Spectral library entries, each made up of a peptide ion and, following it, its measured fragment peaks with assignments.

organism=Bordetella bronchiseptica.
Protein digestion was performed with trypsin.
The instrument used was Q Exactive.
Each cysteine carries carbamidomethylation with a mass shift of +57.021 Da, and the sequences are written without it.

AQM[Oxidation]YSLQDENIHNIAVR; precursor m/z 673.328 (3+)
101.071   42.9 "imm(Q)"
102.055   29.1 "imm(E)"
105.066   25.8
110.071   60.5 "imm(H)"
112.076   55.5
120.081   39.0
129.102   38.4
130.086   32.7
136.076   42.1 "imm(Y)"
143.081   16.8
147.113   40.3
160.108   16.2
166.050   18.3
172.071   22.7
173.128   30.2
175.119   64.8 "y1"
183.076   59.0 "b2-NH3"
185.128   17.4
195.076   15.8
199.071   16.1
199.180   16.0
200.103   78.2 "b2"
201.123   17.2
205.064   21.5
210.087   18.4
216.098   47.0
244.092   18.0
255.108   27.1
259.073   18.3
260.195   19.3
276.102   27.7
283.110   40.9
285.155   26.5
299.171   35.6 "int(NIA)"
302.080   53.3
311.106   20.3
319.106   96.8
345.223   41.5 "y3"
347.139   28.7 "b3"
355.207   17.7 "y6^2"
373.116   31.2
390.144   56.0
399.186   36.6
458.308   20.2 "y4"
470.224   16.4
512.274   19.2
572.352   47.9 "y5"
583.314   23.3
646.323   26.9 "y11-NH3^2"
658.375   100.0
708.326   27.5
709.413   72.9 "y6"
729.417   64.2
778.409   54.2
821.415   46.7
842.497   98.1
920.481   34.2
955.581   35.9
1026.613   27.6
1027.624   29.7
1048.543   25.4
1065.557   23.9
1180.613   30.1 "y10"
1308.665   19.1 "y11"
Confidence: 99%

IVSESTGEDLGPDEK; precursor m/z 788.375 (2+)
101.071   6.9
102.055   5.4 "imm(E)"
109.998   5.8
110.072   12.2
110.105   5.0
110.195   5.0
114.387   5.2
120.081   13.8
121.885   5.3
125.136   5.2
125.147   5.1
129.102   18.5 "y1-H2O"
130.065   8.5
130.086   8.5 "y1-NH3"
130.817   5.4
147.113   6.9 "y1"
157.134   5.7
159.092   22.0
173.129   8.0
175.120   30.9
185.165   100.0 "a2"
186.087   7.1
187.109   7.3 "int(VS)"
189.087   13.9 "int(ST)"
197.129   6.5
204.433   6.0
212.101   4.9
213.160   43.1 "b2"
213.178   7.1
217.081   14.9 "int(SE)"
258.145   12.1 "y2-H2O"
276.156   15.3 "y2"
286.103   7.9 "int(SES-H2O)"
300.192   10.1 "b3"
304.112   7.1 "int(SES)"
304.163   6.4
376.161   5.2
419.395   5.9
430.195   6.0
455.746   5.6
480.412   6.2
488.235   18.7 "y4"
500.278   5.7
523.291   5.9
545.255   30.8 "y5"
658.341   23.6 "y6"
689.323   7.3
773.364   15.4 "y7"
818.359   7.5
901.393   13.0
959.428   17.7 "y9"
1060.478   11.2 "y10"
1082.600   8.1
1087.488   9.1
1147.503   19.4 "y11"
1213.473   7.4
1363.594   30.9 "y13"
1416.863   5.9
1488.992   6.3
1513.149   6.5
Confidence: 99%

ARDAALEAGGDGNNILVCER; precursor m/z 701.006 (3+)
101.072   25.6
102.056   38.5 "imm(E)"
104.425   20.8
104.432   13.7
110.072   86.4
115.087   12.7
120.081   38.7
129.066   15.7
129.103   48.0
130.066   14.4
130.086   24.7
136.076   34.6
141.066   19.6
147.113   29.6
155.082   16.5
157.134   43.8
158.092   12.5 "y1-NH3"
159.077   63.8
159.092   32.2
170.060   21.1
175.107   12.4
175.120   100.0 "y1"
181.097   13.3
183.149   16.1
185.092   30.8
185.128   25.4
185.165   46.0
187.072   43.4
197.129   12.9
201.123   16.9
203.101   14.7
213.160   15.8
215.138   12.4
226.119   23.8
253.097   38.8
301.187   23.1
304.162   31.4 "y2"
314.135   14.9
334.122   14.5
464.193   46.0 "y3"
477.782   13.4
485.247   20.1 "b5"
494.274   16.9
556.838   14.7
563.261   49.2 "y4"
597.300   22.8
598.330   30.5 "b6"
607.357   17.5
676.346   95.6 "y5"
688.362   20.4
699.382   12.9 "a7"
727.373   38.0 "b7"
744.416   26.6
789.432   19.5 "y6"
798.407   12.8 "b8"
812.391   37.6
953.394   19.3
954.554   20.1
955.549   27.0
1010.523   15.2
1066.482   20.1 "b12-H2O"
1074.518   22.3
1189.535   14.7
1229.607   21.4
Confidence: 99%

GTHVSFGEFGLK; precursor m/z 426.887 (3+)
102.055   10.4 "imm(E)"
103.055   8.5
104.417   7.3
104.423   3.4
110.071   31.4 "imm(H)"
120.081   100.0 "imm(F)"
129.102   18.4 "y1-H2O"
130.086   16.7 "y1-NH3"
139.627   1.9
141.066   3.9 "b2-H2O"
143.117   7.2
147.112   24.6 "y1"
148.182   2.1
159.076   5.5 "b2"
170.045   2.5
187.070   5.3 "int(GE)"
193.905   2.0
205.097   5.6 "int(FG)"
209.139   3.2 "int(HV-CO)"
231.112   2.7
234.098   5.1
237.134   4.2 "int(HV)"
242.848   1.9
260.113   5.9
260.196   5.2 "y2"
278.124   3.1 "b3-H2O"
296.135   12.7 "b3"
317.218   14.8 "y3"
334.139   3.5 "int(FGE)"
380.168   3.5
395.202   5.5 "b4"
398.182   6.2
417.649   2.5
417.698   3.6
464.230   3.5
464.286   13.3 "y4"
476.235   2.9
482.235   4.2 "b5"
650.346   8.1 "y6"
686.328   2.3 "b7"
690.008   2.5
1137.241   2.4
1317.447   3.1
Confidence: 99%